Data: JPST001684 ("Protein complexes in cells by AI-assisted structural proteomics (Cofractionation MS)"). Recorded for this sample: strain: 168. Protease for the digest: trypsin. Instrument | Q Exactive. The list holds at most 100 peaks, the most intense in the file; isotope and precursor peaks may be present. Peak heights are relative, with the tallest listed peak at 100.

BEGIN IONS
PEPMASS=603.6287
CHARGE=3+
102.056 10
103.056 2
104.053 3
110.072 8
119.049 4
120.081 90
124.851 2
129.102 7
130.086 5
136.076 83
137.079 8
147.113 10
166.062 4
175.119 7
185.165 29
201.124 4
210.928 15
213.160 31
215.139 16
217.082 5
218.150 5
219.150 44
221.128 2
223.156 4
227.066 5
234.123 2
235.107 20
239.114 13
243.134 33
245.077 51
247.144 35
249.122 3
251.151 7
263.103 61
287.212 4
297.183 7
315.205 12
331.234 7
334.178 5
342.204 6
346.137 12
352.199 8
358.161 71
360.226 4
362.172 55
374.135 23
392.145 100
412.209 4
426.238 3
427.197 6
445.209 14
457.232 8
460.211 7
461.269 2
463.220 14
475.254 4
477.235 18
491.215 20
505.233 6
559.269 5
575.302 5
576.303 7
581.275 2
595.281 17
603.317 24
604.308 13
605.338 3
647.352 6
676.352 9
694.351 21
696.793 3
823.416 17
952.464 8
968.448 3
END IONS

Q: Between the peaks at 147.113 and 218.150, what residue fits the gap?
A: The spacing comes out at 71.037. That corresponds to alanine (A), residue mass 71.037.

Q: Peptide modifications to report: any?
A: No modification to report.

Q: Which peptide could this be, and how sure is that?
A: THIENVYEFTDELAK - 99%

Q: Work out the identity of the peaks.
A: 102.056 imm E | 110.072 imm H | 120.081 imm F | 129.102 y1-H2O | 130.086 y1-NH3 | 136.076 imm Y | 137.079 imm Y isotope | 147.113 y1 | 201.124 y2-NH3 | 218.150 y2 | 239.114 b2 | 331.234 y3 | 352.199 b3 | 358.161 int DEL | 412.209 y7^2 | 575.302 y5 | 595.281 b5 | 676.352 y6 | 694.351 b6 | 823.416 y7 | 952.464 y8 | 968.448 b8-H2O

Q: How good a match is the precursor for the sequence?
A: m/z calculated: 603.6282. Resulting error: +0.8 ppm.

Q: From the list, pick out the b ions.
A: b2, b3, b5 and b6.

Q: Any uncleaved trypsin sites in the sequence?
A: No.

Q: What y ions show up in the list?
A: y1, y2, y3, y5, y6, y7 and y8.